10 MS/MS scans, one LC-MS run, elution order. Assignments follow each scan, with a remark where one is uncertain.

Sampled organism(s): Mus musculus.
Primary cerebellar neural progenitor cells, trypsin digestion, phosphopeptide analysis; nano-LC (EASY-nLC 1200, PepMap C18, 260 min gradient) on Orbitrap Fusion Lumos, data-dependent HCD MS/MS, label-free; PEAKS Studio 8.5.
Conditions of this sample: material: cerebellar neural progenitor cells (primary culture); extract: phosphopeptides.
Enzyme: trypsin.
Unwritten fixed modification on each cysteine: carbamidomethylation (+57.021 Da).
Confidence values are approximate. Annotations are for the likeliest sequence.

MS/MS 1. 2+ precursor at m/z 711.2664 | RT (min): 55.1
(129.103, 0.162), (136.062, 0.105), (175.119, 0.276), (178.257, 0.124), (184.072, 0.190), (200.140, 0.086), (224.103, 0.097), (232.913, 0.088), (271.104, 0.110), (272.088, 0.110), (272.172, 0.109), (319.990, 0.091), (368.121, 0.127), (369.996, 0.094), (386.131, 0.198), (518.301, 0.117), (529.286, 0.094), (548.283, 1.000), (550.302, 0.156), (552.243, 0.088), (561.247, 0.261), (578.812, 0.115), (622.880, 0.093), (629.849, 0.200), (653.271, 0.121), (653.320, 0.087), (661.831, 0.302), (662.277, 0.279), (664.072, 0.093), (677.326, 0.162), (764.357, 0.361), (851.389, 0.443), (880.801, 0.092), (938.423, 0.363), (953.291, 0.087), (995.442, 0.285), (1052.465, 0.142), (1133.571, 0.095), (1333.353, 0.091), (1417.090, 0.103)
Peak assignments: y1 at 175.119, b3-H3PO4 at 272.088, b5-H3PO4 at 386.131, y4 at 548.283, y11-H3PO4^2 at 561.247, precursor-H3PO4^2 at 662.277, y5 at 677.326, y6 at 764.357, y7 at 851.389, y8 at 938.423, b10-H2O at 953.291, y9 at 995.442, y10 at 1052.465
Putative IDs: {"SDS[Phospho]GGSSSEPFER": "high", "S[Phospho]DSGGSSSEPFER": "very low"}
Formula: C53H81N16O28P
Intensity explained: 55%
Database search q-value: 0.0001
Precursor neutral mass: 1420.518 Da

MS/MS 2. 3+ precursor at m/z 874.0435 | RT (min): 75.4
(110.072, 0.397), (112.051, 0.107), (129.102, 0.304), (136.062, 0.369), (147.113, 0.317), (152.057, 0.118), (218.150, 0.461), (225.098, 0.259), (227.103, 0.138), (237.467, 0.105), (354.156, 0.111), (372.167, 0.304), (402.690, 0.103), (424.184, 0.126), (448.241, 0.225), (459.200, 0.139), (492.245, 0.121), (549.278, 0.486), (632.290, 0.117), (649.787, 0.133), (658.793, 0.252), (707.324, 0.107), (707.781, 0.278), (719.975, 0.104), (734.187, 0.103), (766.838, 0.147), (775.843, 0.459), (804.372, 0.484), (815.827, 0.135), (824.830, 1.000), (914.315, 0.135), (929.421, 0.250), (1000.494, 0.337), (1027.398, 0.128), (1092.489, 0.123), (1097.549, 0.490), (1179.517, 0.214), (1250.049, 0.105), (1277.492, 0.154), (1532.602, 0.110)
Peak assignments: y1-H2O at 129.102, y1 at 147.113, y2 at 218.150, y8^2 at 402.690, y4 at 448.241, y11^2 at 549.278, y7 at 707.324, y8 at 804.372, y10 at 1000.494, y11 at 1097.549
Putative IDs: {"QENSSNSS[Phospho]PAPETNPPVPSDGTEAK": "low", "QENSSNS[Phospho]SPAPETNPPVPSDGTEAK": "very low", "QENS[Phospho]SNSSPAPETNPPVPSDGTEAK": "very low", "QENSS[Phospho]NSSPAPETNPPVPSDGTEAK": "very low"}
Precursor neutral mass: 2619.109 Da

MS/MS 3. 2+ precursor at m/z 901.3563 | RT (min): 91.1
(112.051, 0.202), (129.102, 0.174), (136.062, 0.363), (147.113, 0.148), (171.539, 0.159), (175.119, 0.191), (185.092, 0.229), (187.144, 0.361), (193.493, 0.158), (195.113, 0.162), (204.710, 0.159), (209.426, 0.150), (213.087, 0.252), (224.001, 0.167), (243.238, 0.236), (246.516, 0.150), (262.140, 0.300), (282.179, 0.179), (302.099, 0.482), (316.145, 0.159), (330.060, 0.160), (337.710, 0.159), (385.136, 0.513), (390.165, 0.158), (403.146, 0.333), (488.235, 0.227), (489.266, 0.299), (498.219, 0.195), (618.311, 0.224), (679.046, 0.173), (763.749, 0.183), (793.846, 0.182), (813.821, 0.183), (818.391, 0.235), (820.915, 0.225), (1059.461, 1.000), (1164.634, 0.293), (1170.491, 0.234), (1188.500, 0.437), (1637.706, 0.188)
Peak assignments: y1-H2O at 129.102, y1 at 147.113, y2 at 262.140, b3 at 302.099, b4-H2O at 385.136, b4 at 403.146, y4 at 489.266, b5-H2O at 498.219, y5 at 618.311, y7 at 818.391, y10-H3PO4 at 1059.461, y11-H3PO4 at 1188.500
Putative IDs: {"DGETLEGS[Phospho]DAEENLDK": "very high"}
Formula: C68H109N18O37P
Intensity explained: 43%
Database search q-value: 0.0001
Precursor neutral mass: 1800.698 Da

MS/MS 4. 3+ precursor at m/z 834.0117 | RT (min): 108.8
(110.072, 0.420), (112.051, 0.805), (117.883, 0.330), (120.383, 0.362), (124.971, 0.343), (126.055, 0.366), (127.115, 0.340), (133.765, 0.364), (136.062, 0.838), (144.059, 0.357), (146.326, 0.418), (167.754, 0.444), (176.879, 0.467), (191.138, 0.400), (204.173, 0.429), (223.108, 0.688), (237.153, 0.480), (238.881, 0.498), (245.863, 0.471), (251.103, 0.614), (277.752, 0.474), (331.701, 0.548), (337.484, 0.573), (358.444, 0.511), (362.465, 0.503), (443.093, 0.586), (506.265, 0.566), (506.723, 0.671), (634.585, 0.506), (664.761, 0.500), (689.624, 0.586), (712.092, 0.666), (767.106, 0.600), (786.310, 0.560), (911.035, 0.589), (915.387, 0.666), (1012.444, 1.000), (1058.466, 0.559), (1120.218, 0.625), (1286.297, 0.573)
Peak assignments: imm(H) at 110.072, a2 at 223.108, b2 at 251.103, y9^2 at 506.723, y8 at 915.387, y9 at 1012.444
Putative IDs: {"SYIGSNHSS[Phospho]LGSMSPSNMEGYSK": "very low", "SYIGS[Phospho]NHSSLGSMSPSNMEGYSK": "very low", "SYIGSNHS[Phospho]SLGSMSPSNMEGYSK": "very low", "SYIGSNHSSLGS[Phospho]MSPSNMEGYSK": "very low"}
Precursor neutral mass: 2499.013 Da

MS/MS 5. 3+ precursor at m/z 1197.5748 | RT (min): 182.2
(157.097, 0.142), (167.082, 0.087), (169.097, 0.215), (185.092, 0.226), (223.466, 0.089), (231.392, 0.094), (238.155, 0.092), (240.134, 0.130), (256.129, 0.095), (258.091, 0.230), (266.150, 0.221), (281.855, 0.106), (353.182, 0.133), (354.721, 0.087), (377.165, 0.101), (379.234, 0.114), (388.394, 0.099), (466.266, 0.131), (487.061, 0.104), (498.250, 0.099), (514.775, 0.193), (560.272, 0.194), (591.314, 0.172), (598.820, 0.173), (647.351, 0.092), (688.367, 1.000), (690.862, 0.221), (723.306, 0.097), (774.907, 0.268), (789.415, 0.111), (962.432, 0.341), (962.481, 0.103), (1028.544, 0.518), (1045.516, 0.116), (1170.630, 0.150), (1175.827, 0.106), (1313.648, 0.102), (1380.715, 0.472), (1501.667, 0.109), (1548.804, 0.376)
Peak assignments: internal PS-CO at 157.097, internal PS-H2O at 167.082, internal PA at 169.097, internal PS at 185.092, internal PAA at 240.134, internal SAP at 256.129, internal PC at 258.091, internal PAP at 266.150, internal PAPS at 353.182, b5-H3PO4 at 466.266, y10^2 at 514.775, y5 at 591.314, y12^2 at 598.820, y6 at 688.367, y14^2 at 690.862, y16^2 at 774.907, y7 at 789.415, y10 at 1028.544, b13-H3PO4 at 1170.630, y14 at 1380.715, y16 at 1548.804
Putative IDs: {"SLS[Phospho]PVLPAAHGSAPASDPCFPAPSPAPAATPPEAFK": "very low", "S[Phospho]LSPVLPAAHGSAPASDPCFPAPSPAPAATPPEAFK": "very low", "SLSPVLPAAHGS[Phospho]APASDPCFPAPSPAPAATPPEAFK": "very low", "SLSPVLPAAHGSAPAS[Phospho]DPCFPAPSPAPAATPPEAFK": "very low"}
Precursor neutral mass: 3589.703 Da

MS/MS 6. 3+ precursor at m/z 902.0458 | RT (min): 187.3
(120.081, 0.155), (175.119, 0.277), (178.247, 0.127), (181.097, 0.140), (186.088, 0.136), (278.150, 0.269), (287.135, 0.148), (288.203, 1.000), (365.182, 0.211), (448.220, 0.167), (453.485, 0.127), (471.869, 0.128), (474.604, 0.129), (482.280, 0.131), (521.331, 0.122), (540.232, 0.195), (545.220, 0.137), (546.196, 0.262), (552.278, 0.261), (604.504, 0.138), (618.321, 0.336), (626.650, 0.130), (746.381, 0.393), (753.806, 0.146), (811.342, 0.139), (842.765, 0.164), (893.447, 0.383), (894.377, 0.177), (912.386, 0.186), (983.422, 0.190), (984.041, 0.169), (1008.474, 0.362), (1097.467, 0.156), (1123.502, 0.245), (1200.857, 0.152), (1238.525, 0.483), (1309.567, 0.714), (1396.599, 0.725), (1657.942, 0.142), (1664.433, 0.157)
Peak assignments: imm(F) at 120.081, y1 at 175.119, b2-H3PO4 at 181.097, internal AN at 186.088, b3-H3PO4 at 278.150, internal TAN at 287.135, y2 at 288.203, b4-H3PO4 at 365.182, b5-H3PO4 at 546.196, internal PPATAN at 552.278, y5 at 618.321, y6 at 746.381, b8-H3PO4 at 811.342, y7 at 893.447, b9-H3PO4 at 912.386, b10-H3PO4 at 983.422, y8 at 1008.474, b11-H3PO4 at 1097.467, y9 at 1123.502, y10 at 1238.525, y11 at 1309.567, y12 at 1396.599
Putative IDs: {"T[Phospho]PPST[Phospho]PPATANLSADDDFQNTDLR": "moderate", "T[Phospho]PPS[Phospho]TPPATANLSADDDFQNTDLR": "very low"}
Precursor neutral mass: 2703.116 Da

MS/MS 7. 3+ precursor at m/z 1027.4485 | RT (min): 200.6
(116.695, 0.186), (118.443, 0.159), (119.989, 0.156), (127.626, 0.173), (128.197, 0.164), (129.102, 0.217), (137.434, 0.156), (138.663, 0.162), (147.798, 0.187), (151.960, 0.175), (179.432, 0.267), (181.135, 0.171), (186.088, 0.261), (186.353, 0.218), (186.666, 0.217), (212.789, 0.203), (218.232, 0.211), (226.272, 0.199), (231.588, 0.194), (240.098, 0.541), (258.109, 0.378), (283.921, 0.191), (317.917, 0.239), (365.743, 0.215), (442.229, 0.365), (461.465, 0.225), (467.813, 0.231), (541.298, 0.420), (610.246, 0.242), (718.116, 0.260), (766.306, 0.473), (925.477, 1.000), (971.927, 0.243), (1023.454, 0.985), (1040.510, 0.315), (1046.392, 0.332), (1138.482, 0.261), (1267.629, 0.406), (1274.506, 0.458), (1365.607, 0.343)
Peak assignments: y1-H2O at 129.102, internal NA at 186.088, internal EQ-H2O at 240.098, internal EQ at 258.109, y4-H3PO4 at 442.229, y5-H3PO4 at 541.298, b13^2 at 766.306, y8-H3PO4 at 925.477, b17^2 at 971.927, y8 at 1023.454, y9-H3PO4 at 1040.510, b9 at 1046.392, y9 at 1138.482, y11-H3PO4 at 1267.629, b11 at 1274.506, y11 at 1365.607
Putative IDs: {"ENAEKDEDDVEQELANLDPTWVES[Phospho]PK": "high"}
Formula: C127H195N32O55P
Intensity explained: 59%
Precursor neutral mass: 3079.324 Da

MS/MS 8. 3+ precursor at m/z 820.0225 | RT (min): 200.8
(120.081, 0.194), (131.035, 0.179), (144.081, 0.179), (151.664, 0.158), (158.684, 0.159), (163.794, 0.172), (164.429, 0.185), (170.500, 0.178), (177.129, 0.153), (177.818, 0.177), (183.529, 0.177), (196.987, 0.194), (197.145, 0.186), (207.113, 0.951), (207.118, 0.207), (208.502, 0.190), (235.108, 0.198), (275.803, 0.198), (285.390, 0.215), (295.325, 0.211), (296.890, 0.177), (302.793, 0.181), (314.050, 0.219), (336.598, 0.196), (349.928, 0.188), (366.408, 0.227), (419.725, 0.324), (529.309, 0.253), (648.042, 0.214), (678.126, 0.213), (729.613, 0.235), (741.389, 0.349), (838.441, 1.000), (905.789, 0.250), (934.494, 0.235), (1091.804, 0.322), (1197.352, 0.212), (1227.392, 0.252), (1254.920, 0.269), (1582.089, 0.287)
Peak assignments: imm(F) at 120.081, a2 at 207.113, b2 at 235.108, y8^2 at 419.725, y5 at 529.309, y7 at 741.389, y8 at 838.441
Putative IDs: {"SFGS[Phospho]GTELGHWVTT[Phospho]PPDIPGSR": "very low", "SFGS[Phospho]GTELGHWVT[Phospho]TPPDIPGSR": "very low", "SFGSGTELGHWVT[Phospho]T[Phospho]PPDIPGSR": "very low", "SFGSGT[Phospho]ELGHWVTT[Phospho]PPDIPGSR": "very low"}
Precursor neutral mass: 2457.046 Da

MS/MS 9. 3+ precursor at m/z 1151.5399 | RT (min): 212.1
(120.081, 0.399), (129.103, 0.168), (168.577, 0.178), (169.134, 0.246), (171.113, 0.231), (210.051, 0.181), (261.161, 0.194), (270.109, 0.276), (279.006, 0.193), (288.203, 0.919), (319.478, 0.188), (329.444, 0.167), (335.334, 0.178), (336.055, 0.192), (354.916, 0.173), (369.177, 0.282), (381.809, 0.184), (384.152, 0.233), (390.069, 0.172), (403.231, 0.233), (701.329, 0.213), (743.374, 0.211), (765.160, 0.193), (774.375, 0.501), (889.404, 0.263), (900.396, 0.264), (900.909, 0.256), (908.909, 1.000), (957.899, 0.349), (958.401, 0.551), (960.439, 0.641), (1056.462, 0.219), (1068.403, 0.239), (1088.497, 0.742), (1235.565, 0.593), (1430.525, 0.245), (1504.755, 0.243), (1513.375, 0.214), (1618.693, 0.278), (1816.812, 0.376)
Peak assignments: imm(F) at 120.081, internal AV at 171.113, b2 at 261.161, internal PGD at 270.109, y2 at 288.203, internal PGDV at 369.177, internal NPGD at 384.152, y3 at 403.231, b7-NH3 at 743.374, y6 at 774.375, y7 at 889.404, y17-H3PO4^2 at 908.909, y17^2 at 957.899, y17^2+i at 958.401, y8 at 960.439, y10 at 1088.497, y11 at 1235.565, y17-H3PO4 at 1816.812
Putative IDs: {"FLAVSQNPGDVLTPVPTGS[Phospho]QEFGAADQQDDLR": "moderate", "FLAVSQNPGDVLTPVPT[Phospho]GSQEFGAADQQDDLR": "very low"}
Precursor neutral mass: 3451.598 Da

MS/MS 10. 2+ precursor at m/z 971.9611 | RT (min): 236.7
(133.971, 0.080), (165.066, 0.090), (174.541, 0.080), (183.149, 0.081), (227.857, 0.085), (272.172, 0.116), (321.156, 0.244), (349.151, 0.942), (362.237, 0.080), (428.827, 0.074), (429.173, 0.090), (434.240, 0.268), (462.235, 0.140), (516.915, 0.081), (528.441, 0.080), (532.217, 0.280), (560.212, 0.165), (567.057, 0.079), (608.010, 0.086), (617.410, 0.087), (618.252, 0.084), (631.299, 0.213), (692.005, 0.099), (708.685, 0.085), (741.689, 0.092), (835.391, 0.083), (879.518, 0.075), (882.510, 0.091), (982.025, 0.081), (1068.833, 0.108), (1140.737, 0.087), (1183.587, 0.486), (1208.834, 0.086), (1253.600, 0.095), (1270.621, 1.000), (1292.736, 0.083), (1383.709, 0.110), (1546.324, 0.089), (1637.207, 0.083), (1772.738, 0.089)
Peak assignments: b2-H2O at 165.066, y2 at 272.172, b4-H3PO4 at 349.151, internal NDQA at 429.173, b5-H3PO4 at 462.235, a5 at 532.217, b5 at 560.212, y5 at 631.299, y10 at 1183.587, y11-NH3 at 1253.600, y11 at 1270.621, y12 at 1383.709
Putative IDs: {"[Gln->pyro-Glu]-QAS[Phospho]PLISPLLNDQACPR": "high"}
Formula: C80H132N23O29PS
Intensity explained: 58%
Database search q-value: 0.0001
Precursor neutral mass: 1941.908 Da